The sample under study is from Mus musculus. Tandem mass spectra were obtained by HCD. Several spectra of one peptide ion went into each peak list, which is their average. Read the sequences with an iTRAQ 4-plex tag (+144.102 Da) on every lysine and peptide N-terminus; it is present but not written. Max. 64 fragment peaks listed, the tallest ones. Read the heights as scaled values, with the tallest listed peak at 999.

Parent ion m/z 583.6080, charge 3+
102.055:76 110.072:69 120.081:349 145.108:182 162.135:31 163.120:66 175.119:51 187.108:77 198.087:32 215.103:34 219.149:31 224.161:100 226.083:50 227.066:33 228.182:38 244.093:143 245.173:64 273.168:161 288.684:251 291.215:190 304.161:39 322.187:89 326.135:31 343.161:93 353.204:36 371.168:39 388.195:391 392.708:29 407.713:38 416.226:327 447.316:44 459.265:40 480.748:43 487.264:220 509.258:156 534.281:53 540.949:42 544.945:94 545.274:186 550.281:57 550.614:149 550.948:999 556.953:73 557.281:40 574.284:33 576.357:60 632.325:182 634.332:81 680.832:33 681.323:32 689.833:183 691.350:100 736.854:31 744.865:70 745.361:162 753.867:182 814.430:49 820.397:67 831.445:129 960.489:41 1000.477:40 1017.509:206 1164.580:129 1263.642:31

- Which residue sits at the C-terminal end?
  K, lysine.

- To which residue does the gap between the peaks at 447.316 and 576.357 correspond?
  That is a gap of 129.041, so it matches glutamate (E) (residue mass 129.043).

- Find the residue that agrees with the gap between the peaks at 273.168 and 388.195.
  The observed gap, 115.027, agrees with the residue mass of aspartate (D), 115.027.

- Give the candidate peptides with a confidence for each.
  QDVFGEGS(+79.97)EERK, probability 0.99

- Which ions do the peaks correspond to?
  102.055 (Imm-E); 120.081 (Imm-F); 145.108 (whole tag); 187.108 (internal DV-CO); 215.103 (internal DV); 224.161 (y2(2+)); 226.083 (internal GEG-H2O); 244.093 (internal GEG); 245.173 (a1); 273.168 (b1); 288.684 (y3(2+)); 291.215 (y1); 304.161 (internal VFG); 353.204 (y4(2+)); 371.168 (b2-NH3); 388.195 (b2); 416.226 (y6-H3PO4(2+)); 447.316 (y2); 459.265 (a3); 480.748 (y7-H3PO4(2+)); 487.264 (b3); 509.258 (y8-H3PO4(2+)); 550.948 (p-H3PO4(3+)); 576.357 (y3); 632.325 (y10-H3PO4(2+)); 634.332 (b4); 691.350 (b5); 820.397 (b6); 831.445 (y6-H3PO4); 960.489 (y7-H3PO4); 1017.509 (y8-H3PO4); 1164.580 (y9-H3PO4); 1263.642 (y10-H3PO4)

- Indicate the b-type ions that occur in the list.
  b1, b2, b3, b4, b5 and b6.

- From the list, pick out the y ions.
  y1, y2, y3 and y4.

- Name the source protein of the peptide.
  Solute carrier family 38 member 10 (Slc38a10, Q5I012), residues 880 to 891.